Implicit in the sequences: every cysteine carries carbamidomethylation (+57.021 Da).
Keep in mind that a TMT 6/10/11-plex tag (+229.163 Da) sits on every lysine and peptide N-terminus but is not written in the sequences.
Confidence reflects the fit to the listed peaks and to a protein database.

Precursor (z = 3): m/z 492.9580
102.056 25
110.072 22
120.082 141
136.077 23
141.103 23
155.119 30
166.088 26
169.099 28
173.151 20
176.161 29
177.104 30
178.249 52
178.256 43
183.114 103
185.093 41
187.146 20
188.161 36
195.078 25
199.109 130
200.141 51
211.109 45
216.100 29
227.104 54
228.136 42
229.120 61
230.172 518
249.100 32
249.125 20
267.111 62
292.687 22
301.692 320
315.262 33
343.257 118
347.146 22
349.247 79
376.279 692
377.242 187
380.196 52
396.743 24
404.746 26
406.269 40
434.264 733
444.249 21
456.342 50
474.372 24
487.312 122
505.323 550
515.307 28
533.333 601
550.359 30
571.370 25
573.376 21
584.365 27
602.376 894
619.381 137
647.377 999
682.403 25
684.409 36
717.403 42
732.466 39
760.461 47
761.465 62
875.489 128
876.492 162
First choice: FGVNLDPEK [99%]
Modified residues: only the fixed ones
Formula: C62[13C]8H111N13[15N]2O19
Monoisotopic mass: 1475.8390 Da
Backbone bonds with an ion: 8 of 8
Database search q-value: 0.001
Source protein: Aminotransferase class I and II (Dhaf_3098, B8G060)
Location: 84-92
Species: Desulfitobacterium hafniense
Order taken from the database: none
Explained peaks:
102.056 25 imm E
110.072 22 ?
120.082 141 imm F
136.077 23 ?
141.103 23 ?
155.119 30 ?
166.088 26 ?
169.099 28 ?
173.151 20 ?
176.161 29 ?
177.104 30 ?
178.249 52 ?
178.256 43 ?
183.114 103 ?
185.093 41 ?
187.146 20 ?
188.161 36 ?
195.078 25 ?
199.109 130 PE-CO internal
200.141 51 NL-CO internal
211.109 45 ?
216.100 29 ?
227.104 54 PE internal
228.136 42 NL internal
229.120 61 LD internal
230.172 518 intact tag
249.100 32 ?
249.125 20 ?
267.111 62 ?
292.687 22 y3-H2O(2+)
301.692 320 y3(2+)
315.262 33 ?
343.257 118 ?
347.146 22 ?
349.247 79 a1
376.279 692 y1
377.242 187 b1
380.196 52 ?
396.743 24 ?
404.746 26 ?
406.269 40 a2
434.264 733 b2
444.249 21 ?
456.342 50 ?
474.372 24 ?
487.312 122 y2-H2O
505.323 550 y2
515.307 28 ?
533.333 601 b3
550.359 30 ?
571.370 25 ?
573.376 21 ?
584.365 27 y3-H2O
602.376 894 y3
619.381 137 a4
647.377 999 b4
682.403 25 ?
684.409 36 ?
717.403 42 y4
732.466 39 a5
760.461 47 b5
761.465 62 ?
875.489 128 b6
876.492 162 ?

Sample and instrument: The sample was obtained from Desulfitobacterium hafniense DCB-2. Experimental condition: strain: DCB-2; material: cells; extract: OFF-Gel peptide fraction; fraction: 02. Cleaved with trypsin. These are HCD spectra acquired on Orbitrap Fusion Lumos.